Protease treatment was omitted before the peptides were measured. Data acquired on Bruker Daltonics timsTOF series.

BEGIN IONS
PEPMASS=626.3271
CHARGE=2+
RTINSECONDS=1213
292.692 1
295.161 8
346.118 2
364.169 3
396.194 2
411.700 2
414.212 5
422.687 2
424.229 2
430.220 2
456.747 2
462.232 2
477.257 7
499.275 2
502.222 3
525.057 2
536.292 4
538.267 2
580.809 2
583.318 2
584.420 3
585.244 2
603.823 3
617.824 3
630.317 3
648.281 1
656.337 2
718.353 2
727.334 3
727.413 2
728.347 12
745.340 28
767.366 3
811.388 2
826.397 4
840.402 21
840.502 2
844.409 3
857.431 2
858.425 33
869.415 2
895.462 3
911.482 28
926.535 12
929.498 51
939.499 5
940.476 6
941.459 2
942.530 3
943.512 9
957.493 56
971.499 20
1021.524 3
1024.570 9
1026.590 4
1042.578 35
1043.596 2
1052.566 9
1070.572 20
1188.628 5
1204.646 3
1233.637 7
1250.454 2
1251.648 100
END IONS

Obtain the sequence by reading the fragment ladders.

Precursor record: m/z 626.3271 | charge 2+ | neutral mass 1250.640 Da.

With a proton (1.007) as the starting point, the b ladder from the N-terminus reads:
b? 346.118: +345.111 = an unassigned stretch
b? 502.222: +156.104 = R
b? 630.317: +128.095 = K
b? 745.340: +115.023 = D
b? 858.425: +113.085 = L/I
b? 957.493: +99.068 = V
b? 1070.572: +113.079 = L/I
The gap from the last b ion to the whole peptide (MH+, less water) is 163.06, which corresponds to Y

These steps get as far as [345.111]RKDLVLY, leaving the gaps open. L = Leu or Ile.

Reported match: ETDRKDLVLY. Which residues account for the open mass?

345.111: ETD, 345.117 by calculation
The whole peptide comes to 1250.651 Da, against 1250.640 measured.

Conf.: 99%
Matched peaks:
295.161  y2
346.118  b3
364.169  b6-H2O²⁺
502.222  b4
630.317  b5
727.334  b6-H2O
745.340  b6
840.402  b7-H2O
858.425  b7
929.498  a8
940.476  b8-NH3
957.493  b8
1042.578  a9
1043.596  a9 13C
1052.566  b9-H2O
1070.572  b9
1251.648  p